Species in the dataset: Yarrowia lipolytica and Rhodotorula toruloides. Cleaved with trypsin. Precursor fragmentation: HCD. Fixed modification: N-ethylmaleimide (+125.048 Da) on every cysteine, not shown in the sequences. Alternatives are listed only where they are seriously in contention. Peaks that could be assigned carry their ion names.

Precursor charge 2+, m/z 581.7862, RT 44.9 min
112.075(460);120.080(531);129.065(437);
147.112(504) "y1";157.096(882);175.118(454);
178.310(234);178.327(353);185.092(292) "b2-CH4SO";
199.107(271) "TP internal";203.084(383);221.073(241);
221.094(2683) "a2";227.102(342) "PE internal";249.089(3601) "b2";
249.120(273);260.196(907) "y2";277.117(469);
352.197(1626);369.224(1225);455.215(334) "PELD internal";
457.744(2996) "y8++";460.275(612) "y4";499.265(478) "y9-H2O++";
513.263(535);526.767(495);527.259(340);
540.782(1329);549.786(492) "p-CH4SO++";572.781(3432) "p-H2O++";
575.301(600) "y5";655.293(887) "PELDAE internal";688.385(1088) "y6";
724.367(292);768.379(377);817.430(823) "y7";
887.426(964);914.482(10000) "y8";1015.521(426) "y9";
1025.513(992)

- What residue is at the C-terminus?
  It is lysine (K).

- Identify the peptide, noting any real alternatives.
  {"M[Oxidation]TPELDAEIK": "confident, 99%"}

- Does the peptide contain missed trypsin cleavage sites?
  None were missed.

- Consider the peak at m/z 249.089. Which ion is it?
  m/z 249.089 is assigned as b2, that is, the first 2 residues (MT), charge 1+.